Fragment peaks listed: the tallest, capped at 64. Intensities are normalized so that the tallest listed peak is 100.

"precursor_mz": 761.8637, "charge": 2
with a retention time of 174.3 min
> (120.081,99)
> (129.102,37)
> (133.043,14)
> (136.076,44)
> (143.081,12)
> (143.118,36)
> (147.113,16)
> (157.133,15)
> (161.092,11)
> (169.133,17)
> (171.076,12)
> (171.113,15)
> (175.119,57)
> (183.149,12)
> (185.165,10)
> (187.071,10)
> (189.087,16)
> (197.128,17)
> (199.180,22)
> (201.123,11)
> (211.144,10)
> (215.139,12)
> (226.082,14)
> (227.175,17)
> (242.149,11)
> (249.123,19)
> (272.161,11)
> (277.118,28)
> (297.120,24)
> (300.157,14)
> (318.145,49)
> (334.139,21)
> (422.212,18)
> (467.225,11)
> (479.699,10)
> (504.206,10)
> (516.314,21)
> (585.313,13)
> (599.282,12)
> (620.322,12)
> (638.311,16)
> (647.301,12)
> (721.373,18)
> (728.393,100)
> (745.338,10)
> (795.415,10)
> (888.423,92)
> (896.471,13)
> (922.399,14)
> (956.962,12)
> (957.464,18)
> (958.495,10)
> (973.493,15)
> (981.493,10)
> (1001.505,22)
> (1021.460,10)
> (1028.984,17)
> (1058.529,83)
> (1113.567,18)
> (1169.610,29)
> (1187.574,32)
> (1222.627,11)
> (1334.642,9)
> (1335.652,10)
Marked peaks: 175.119 is y1 +R, 516.314 is y4 +LLD, 728.393 is y6 +PD, 888.423 is y7 +C[+57.0215], 1001.505 is y8 +L, 1058.529 is y9 +G, 1187.574 is y10 +E, 1334.642 is y11 +F, 189.087 is b2 +ST, 171.076 is b2-18, 318.145 is b3-18, 504.206 is b5-18, 161.092 is a2, 143.118 is internal-GL-28, 171.113 is internal-GL, 187.071 is internal-EG, 199.180 is internal-LL-28, 227.175 is internal-LL, 249.123 is internal-TF, 277.118 is internal-FE, 300.157 is internal-EGL, 334.139 is internal-FEG, 120.081 is imm. F, 133.043 is imm. C(cam), 1335.652 is y11+i
Call: STFEGLC[+57.0215]PDLLDR (99%)
Mods: carbamidomethylation on C7 | Molecular formula: C65H103N17O23S | Theoretical neutral mass: 1521.7133 Da | Precursor mass error: -0.3 ppm | Share of listed intensity explained: 58% | Residues whose order the peaks leave open: S1-T2, P8-D9, L10-D12

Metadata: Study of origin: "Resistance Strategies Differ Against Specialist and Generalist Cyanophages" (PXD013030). Sample conditions: organism: Synechococcus; treatment: uninfected. For digestion, trypsin was used. Spectra from Q Exactive, fragmentation method HCD.